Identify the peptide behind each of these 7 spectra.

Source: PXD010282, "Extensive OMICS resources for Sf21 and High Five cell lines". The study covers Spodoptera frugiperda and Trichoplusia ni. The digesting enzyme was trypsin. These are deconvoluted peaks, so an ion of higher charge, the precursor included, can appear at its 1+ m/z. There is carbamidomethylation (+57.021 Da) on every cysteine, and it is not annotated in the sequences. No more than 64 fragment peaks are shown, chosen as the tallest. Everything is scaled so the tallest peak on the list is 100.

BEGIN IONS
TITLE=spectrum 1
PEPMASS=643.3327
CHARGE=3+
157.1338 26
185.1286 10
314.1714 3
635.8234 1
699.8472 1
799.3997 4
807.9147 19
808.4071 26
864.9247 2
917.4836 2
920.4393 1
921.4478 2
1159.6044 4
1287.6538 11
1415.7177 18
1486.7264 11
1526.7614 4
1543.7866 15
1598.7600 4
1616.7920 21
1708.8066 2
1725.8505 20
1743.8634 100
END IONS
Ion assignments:
- 917.48: y7
- 1159.60: y9 +LE
- 1287.65: y10 +Q
- 1415.72: y11 +Q
- 1543.79: y12 +Q
- 807.91: y13^2 +A
- 1743.86: y14 +E
- 185.13: b2 +AI
- 314.17: b3 +E
- 635.82: y10-NH3^2
- 699.85: y11-NH3^2
- 1526.76: y12-NH3
- 799.40: y13-NH3^2
- 1725.85: y14-H2O
- 157.13: a2
Top hit: AIEAQQQLEREEAERK, probability 90%

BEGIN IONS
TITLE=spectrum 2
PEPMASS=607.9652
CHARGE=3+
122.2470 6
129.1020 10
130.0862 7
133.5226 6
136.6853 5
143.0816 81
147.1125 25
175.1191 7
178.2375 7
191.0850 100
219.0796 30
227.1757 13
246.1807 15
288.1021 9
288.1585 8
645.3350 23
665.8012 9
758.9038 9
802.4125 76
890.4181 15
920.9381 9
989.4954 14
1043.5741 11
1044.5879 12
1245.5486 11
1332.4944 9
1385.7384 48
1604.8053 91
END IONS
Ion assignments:
- 147.11: y1 +K
- 246.18: y2 +V
- 1043.57: y9
- 1385.74: y12 +NDI
- 802.41: y14^2 +SM
- 219.08: b2 +SM
- 129.10: y1-H2O
- 130.09: y1-NH3
- 288.10: b3-H2O
- 665.80: b12-H2O^2
- 191.09: a2
Top hit: SMSMNDINALRDDLVK, probability 90%

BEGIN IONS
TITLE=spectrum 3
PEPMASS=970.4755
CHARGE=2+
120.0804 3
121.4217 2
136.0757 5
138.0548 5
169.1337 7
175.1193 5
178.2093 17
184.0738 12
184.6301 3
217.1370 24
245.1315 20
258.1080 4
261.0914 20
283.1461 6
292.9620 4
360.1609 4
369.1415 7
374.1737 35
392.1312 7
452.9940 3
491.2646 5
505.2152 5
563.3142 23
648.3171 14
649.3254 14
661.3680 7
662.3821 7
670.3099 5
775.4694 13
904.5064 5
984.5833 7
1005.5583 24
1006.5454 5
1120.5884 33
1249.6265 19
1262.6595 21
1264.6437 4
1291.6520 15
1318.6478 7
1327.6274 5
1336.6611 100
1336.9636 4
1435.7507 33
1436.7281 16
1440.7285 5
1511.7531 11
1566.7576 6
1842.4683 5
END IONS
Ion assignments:
- 175.12: y1 +R
- 563.31: y5
- 662.38: y6 +V
- 775.47: y7 +L
- 904.51: y8 +E
- 1005.56: y9 +T
- 1120.59: y10 +D
- 1249.63: y11 +E
- 1336.66: y12 +S
- 1566.76: y14 +MV
- 245.13: b2 +LM
- 374.17: b3 +E
- 505.22: b4 +M
- 1318.65: y12-H2O
- 217.14: a2
- 261.09: int ME
- 360.16: int EMV
- 392.13: int MEM
Top hit: LMEMVSEDTELVSTLSR, probability 99%

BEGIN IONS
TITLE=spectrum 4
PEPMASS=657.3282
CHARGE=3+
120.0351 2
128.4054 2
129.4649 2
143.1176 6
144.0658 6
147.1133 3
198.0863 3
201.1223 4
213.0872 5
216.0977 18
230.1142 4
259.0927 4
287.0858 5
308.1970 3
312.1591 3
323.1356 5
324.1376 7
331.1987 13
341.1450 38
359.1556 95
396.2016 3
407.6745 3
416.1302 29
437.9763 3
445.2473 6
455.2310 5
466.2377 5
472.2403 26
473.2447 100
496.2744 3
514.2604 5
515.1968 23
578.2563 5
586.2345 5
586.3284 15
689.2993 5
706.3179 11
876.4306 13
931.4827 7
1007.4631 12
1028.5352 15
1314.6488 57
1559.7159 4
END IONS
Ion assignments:
- 147.11: y1 +K
- 331.20: y3 +PS
- 578.26: y5 +SC
- 706.32: y6 +Q
- 876.43: y8 +GI
- 1007.46: y9 +M
- 1314.65: y12 +PPL
- 689.30: y6-NH3
- 143.12: a2
- 308.20: int LPP
Top hit: GLEENLPPLMGIQSCPSK, probability 90%

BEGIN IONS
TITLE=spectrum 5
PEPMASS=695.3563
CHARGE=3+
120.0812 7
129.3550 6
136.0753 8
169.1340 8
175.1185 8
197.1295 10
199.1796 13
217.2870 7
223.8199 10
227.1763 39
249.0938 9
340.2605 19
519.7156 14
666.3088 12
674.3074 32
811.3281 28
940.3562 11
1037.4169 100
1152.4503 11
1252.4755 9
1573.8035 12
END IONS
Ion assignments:
- 175.12: y1 +R
- 811.33: y6
- 940.36: y7 +E
- 1037.42: y8 +P
- 1152.45: y9 +D
- 227.18: b2 +II
- 340.26: b3 +L
- 199.18: a2
- 169.13: int PV-CO
- 197.13: int PV
- 136.08: imm(Y)
Top hit: IILLPSPVVDPEDENYDR, probability 90%

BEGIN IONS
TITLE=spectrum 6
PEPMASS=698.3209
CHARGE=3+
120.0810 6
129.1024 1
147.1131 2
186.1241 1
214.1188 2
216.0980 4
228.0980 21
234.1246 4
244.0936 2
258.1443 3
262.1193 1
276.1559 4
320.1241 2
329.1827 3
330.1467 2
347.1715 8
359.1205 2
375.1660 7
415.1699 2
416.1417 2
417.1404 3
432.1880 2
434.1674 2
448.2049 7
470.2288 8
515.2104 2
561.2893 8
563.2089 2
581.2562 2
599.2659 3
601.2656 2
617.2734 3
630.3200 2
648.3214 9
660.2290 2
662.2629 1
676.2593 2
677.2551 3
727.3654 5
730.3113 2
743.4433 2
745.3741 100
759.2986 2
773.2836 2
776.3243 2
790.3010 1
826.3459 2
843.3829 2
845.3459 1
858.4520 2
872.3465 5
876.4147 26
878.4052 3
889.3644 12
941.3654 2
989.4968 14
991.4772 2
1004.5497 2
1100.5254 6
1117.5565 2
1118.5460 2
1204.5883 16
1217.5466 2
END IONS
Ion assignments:
- 147.11: y1 +K
- 276.16: y2 +E
- 448.20: y4 +GD
- 561.29: y5 +L
- 648.32: y6 +S
- 745.37: y7 +P
- 876.41: y8 +M
- 989.50: y9 +L
- 1117.56: y10 +Q
- 1204.59: y11 +S
- 228.10: b2 +(+42.01)-AN
- 375.17: b3 +F
- 432.19: b4 +G
- 676.26: b6 +DE
- 790.30: b7 +N
- 889.36: b8 +V
- 1217.55: b11 +SQL
- 129.10: y1-H2O
- 258.14: y2-H2O
- 727.37: y7-H2O
- 1100.53: y10-NH3
- 872.35: b8-NH3
- 347.17: a3
- 186.12: int NV-CO
- 214.12: int NV
- 216.10: int SQ
- 234.12: int NF-CO
- 244.09: int EN
- 262.12: int NF
- 320.12: int FGD
- 329.18: int SQL
- 359.12: int DEN
- 416.14: int GDEN
- 434.17: int NFGD
- 470.23: int PSLGD
- 599.27: int PSLGDE
- 120.08: imm(F)
Top hit: (+42.01)-ANFGDENVSQLMPSLGDEK, probability 99%

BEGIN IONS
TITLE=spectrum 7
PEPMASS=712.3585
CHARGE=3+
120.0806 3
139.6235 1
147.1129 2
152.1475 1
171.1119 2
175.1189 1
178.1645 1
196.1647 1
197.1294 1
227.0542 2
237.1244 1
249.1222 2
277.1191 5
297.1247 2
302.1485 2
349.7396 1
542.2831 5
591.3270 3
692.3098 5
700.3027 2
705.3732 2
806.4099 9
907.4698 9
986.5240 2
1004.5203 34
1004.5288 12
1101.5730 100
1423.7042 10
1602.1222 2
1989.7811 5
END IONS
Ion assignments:
- 175.12: y1 +R
- 591.33: y5
- 705.37: y6 +N
- 806.41: y7 +T
- 907.47: y8 +T
- 1004.52: y9 +P
- 1101.57: y10 +P
- 277.12: b2 +FE
- 692.31: b6
- 542.28: y10-H2O^2
- 249.12: a2
- 171.11: int GL
- 302.15: int PFG
- 120.08: imm(F)
Top hit: FENPFGLASAPPTTNTAMIR, probability 90%